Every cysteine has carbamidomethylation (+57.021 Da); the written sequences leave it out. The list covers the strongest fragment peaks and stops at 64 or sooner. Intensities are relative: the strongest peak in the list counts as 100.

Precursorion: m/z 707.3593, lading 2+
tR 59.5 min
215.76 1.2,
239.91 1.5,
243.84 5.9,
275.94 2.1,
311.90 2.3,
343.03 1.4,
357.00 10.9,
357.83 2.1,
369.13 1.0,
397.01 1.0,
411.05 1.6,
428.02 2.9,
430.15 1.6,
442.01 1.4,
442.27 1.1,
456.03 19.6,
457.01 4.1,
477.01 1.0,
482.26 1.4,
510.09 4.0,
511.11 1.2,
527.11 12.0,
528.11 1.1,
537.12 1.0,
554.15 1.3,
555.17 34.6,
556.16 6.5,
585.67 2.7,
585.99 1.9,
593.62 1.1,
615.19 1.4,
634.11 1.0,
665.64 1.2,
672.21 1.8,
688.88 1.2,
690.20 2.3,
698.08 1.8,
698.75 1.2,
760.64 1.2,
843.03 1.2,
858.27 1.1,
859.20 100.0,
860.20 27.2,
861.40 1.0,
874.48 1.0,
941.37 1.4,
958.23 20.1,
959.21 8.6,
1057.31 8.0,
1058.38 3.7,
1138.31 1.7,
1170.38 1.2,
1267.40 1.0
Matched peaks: b2 at 243.84; y2 at 275.94; b3 at 357.00; b3 isotope at 357.83; a4 at 428.02; b4 at 456.03; b4 isotope at 457.01; a5 at 527.11; b5 at 555.17; b5 isotope at 556.16; y10 2+ at 585.67; y7 at 859.20; y7 isotope at 860.20; y8 at 958.23; y8 isotope at 959.21; y9 at 1057.31; y9 isotope at 1058.38
Interpretation: GWLVVPQNEDTR - 99%
Molecular formula: C62H96N18O20 | Cleavages seen: 5 of 11

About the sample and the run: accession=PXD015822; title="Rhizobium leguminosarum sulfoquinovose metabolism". Species: Rhizobium cf. leguminosarum. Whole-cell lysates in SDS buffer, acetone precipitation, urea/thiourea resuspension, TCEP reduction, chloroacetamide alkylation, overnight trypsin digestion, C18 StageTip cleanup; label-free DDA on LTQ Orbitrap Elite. The digest was prepared with trypsin. Run on LTQ Orbitrap Elite, fragmented with CID. Fragment m/z values are accurate only to about 0.5.